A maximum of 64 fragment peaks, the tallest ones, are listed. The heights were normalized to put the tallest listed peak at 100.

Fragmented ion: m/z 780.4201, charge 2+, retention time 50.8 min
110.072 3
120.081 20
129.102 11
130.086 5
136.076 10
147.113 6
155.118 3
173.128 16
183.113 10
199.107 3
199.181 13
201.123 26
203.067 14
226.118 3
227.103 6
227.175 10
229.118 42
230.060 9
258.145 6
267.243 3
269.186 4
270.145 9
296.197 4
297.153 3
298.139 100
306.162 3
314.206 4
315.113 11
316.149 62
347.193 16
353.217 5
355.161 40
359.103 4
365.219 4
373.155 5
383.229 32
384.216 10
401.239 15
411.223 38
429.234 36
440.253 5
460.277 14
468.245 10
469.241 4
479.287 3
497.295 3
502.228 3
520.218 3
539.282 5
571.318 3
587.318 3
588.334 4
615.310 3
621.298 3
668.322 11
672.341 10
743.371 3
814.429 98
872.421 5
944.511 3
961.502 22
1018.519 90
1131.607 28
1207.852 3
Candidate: IDSLIGFPEQIAEK
Certainty: almost certain
Modifications: none | Formula: C71H114N16O23 | Calculated mass: 1558.8243 Da | Error: +0.9 ppm | Protein match: Leucine-rich repeat-containing protein 42 (LRRC42, Q9Y546) | Residues: 104-117 | Organism: Homo sapiens | Observed mass: 1558.826 Da | Residues the ladder does not order: I1-D2, P8-E9, A12-E13
What each peak is:
- imm(F), 120.08
- y1-H2O, 129.10
- y1-NH3, 130.09
- y1, 147.11
- internal PE-CO, 199.11
- internal LI-CO, 199.18
- a2, 201.12
- internal DS, 203.07
- internal PE, 227.10
- internal LI, 227.18
- b2, 229.12
- y2-H2O, 258.15
- internal SLI-H2O, 296.20
- b3-H2O, 298.14
- internal SLI, 314.21
- b3, 316.15
- y3, 347.19
- internal PEQ, 355.16
- a4, 401.24
- b4-H2O, 411.22
- b4, 429.23
- y4, 460.28
- internal PEQI, 468.25
- internal FPEQ, 502.23
- internal PEQIA, 539.28
- y5, 588.33
- internal PEQIAE, 668.32
- y7, 814.43
- y8, 961.50
- y9, 1018.52
- y10, 1131.61

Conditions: Species: Homo sapiens. Precursor fragmentation: HCD.